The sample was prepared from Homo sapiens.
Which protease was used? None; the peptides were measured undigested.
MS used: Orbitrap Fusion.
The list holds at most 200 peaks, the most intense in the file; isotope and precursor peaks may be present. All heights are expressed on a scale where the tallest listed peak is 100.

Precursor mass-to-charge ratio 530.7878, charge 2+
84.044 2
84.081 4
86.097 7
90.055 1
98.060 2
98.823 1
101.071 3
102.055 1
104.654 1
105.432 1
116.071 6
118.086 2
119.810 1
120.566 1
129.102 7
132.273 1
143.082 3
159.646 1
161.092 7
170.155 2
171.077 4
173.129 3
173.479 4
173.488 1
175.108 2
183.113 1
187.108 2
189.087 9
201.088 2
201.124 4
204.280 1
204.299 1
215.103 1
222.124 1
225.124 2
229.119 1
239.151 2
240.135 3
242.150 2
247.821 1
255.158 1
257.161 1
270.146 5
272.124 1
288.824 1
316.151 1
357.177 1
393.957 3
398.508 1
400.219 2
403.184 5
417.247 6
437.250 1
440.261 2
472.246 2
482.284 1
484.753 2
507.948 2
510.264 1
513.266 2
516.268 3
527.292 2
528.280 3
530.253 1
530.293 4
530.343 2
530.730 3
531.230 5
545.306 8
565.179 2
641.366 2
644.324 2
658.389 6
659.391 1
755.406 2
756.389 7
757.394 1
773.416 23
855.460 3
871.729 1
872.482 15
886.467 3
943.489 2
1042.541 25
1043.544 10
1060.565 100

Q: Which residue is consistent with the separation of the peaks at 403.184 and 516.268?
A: The peaks are 113.084 apart, matching leucine or isoleucine (L/I) with residue mass 113.084.

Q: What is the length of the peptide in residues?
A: It contains 10 residues.

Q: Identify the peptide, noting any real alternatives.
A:
#1 STVDIQKNGV, 0.99

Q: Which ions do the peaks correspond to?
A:
84.044 → imm Q-NH3
84.081 → imm K-NH3
86.097 → imm L/I
101.071 → imm Q
118.086 → y1
161.092 → a2
171.077 → b2-H2O
175.108 → y2
189.087 → b2
270.146 → b3-H2O
272.124 → y3-NH3
316.151 → internal TVD
357.177 → internal DIQ
400.219 → y4-NH3
403.184 → b4
417.247 → y4
472.246 → b9++
516.268 → b5
528.280 → y5-NH3
545.306 → y5
641.366 → y6-NH3
644.324 → b6
658.389 → y6
659.391 → y6 13C
756.389 → y7-NH3
757.394 → y7-NH3 13C
773.416 → y7
855.460 → y8-NH3
872.482 → y8
886.467 → b8
943.489 → b9
1060.565 → p

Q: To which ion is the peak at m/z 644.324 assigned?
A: m/z 644.324 represents b6, namely the first 6 residues (STVDIQ), charge 1+.